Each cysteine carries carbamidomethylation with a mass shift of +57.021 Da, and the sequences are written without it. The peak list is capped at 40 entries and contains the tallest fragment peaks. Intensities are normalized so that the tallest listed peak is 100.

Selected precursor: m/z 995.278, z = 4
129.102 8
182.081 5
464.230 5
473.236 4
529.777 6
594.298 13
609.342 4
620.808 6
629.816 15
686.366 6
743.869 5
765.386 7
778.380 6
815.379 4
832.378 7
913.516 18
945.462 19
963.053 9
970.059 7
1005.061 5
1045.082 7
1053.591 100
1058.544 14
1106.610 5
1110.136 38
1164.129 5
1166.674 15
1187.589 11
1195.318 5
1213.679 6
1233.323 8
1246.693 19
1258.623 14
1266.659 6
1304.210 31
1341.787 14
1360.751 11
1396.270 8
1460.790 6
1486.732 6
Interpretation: KDGNASGTTLLEALDCILPPTRPTDKPLRLPLQDVY
P(correct): 90%
Lower-ranked matches: none
Modified residues: only the fixed ones | Bonds covered: 15 of 35 | Observed mass: 3977.083 Da | Stretches of unproven order: K1-T9, P20-D25, P27-D34
Explained peaks:
182.081 → y1
464.230 → b10-18(2+)
473.236 → b10(2+)
529.777 → b11(2+)
594.298 → b12(2+)
620.808 → b13-18(2+)
629.816 → b13(2+)
686.366 → b14(2+)
743.869 → b15(2+)
815.379 → b16-17(2+)
832.378 → b9
945.462 → b10
1005.061 → y17(2+)
1045.082 → y18-17(2+)
1053.591 → y18(2+)
1058.544 → b11
1110.136 → y19(2+)
1166.674 → y20(2+)
1187.589 → b12
1213.679 → y10
1233.323 → b34(3+)
1246.693 → y21(2+)
1258.623 → b13
1304.210 → y22(2+)
1341.787 → y11
1360.751 → y23(2+)
1396.270 → y24(2+)
1460.790 → y25(2+)
1486.732 → b15

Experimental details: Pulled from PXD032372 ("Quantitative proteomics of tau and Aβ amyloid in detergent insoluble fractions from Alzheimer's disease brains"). This one is from Homo sapiens. Conditions of this sample: material: frontal cortex; clinical group: Alzheimer's disease. Digested with Lys-N. Acquisition details: instrument Orbitrap Eclipse, fragmentation HCD.